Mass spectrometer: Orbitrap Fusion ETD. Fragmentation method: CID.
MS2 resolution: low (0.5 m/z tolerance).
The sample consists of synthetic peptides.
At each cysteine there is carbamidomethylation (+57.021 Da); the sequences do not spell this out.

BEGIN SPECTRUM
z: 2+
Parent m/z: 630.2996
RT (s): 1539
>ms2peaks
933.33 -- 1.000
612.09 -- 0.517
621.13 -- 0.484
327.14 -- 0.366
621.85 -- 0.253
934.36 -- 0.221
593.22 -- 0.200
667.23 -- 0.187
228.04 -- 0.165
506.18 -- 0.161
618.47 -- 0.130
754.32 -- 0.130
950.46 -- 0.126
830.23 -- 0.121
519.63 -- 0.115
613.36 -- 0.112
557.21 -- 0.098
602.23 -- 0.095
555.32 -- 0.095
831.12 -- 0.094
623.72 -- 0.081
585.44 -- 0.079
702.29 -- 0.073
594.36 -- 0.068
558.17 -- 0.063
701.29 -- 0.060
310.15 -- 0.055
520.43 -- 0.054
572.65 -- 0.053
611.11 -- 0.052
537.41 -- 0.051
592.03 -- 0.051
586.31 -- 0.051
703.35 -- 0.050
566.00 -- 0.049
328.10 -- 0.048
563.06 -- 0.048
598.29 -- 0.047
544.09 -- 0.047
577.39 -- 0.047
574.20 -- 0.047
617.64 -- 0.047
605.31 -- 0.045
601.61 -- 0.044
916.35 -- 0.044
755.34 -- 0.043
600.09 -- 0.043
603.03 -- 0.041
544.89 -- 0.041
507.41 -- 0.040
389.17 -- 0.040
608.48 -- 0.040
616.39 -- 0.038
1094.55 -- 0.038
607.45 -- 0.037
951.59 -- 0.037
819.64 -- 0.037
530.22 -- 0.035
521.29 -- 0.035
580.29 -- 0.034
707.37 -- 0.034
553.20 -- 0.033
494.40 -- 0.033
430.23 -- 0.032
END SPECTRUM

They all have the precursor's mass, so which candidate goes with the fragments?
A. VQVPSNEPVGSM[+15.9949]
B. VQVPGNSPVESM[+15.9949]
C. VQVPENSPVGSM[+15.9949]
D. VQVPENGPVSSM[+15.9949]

Option C. The b and y ions that match come to 8 for A, 4 for B, 12 for C and 8 for D.

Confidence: confident
Identified fragments:
y5 506.18
y6 593.22
y7 707.37
y9 933.33
b2 228.04
b3 327.14
b5 553.20
b6 667.23
b7 754.32
b9 950.46
b11 1094.55
y9-NH3 916.35
precursor-H2O(2+) 621.13
y6 isotope 594.36
b7 isotope 755.34
y9 isotope 934.36
b9 isotope 951.59